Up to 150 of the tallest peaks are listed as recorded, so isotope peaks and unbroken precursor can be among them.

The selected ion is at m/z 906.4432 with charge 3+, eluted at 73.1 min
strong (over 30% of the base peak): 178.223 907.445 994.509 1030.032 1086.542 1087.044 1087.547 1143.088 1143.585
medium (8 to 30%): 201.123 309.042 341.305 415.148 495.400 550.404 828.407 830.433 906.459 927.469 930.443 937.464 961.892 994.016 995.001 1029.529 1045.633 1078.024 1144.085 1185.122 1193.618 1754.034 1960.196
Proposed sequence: DDTTLNALNTLHESGYDAGK[+114.0429]ALQR
Match confidence: fairly confident
Mods: a diglycine remnant of ubiquitin on K20
Molecular formula: C113H181N35O43
Precursor error: +0.9 ppm
Source protein: Arginine-glutamic acid dipeptide repeats protein (RERE, Q9P2R6)
Position in protein: 359-382
Protein's organism: Homo sapiens
Precursor neutral mass: 2716.308 Da
Order not shown by the fragments: D1-T3, N9-R24
Fragment annotation: 937.464 = y16^2+; 994.016 = y17^2+ +L; 1029.529 = y18^2+ +A; 1086.542 = y19^2+ +N; 1143.088 = y20^2+ +L; 1193.618 = y21^2+ +T; 1078.024 = y19-NH3^2+; 1185.122 = y21-NH3^2+; 415.148 = b4-H2O; 994.509 = y17^2+ isotope; 1030.032 = y18^2+ isotope; 1087.044 = y19^2+ isotope; 1087.547 = y19^2+ 2nd isotope; 1143.585 = y20^2+ isotope; 1144.085 = y20^2+ 2nd isotope

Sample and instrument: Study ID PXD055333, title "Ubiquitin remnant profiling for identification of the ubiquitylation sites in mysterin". The sample was taken from Homo sapiens. Sample details: strain: HEK293T; material: cells; genotype: mysterin wild type overexpression; extract: K-ε-GG ubiquitin remnant peptide enrichment. enzyme=trypsin. Instrument = Orbitrap Fusion Lumos; fragmentation = HCD.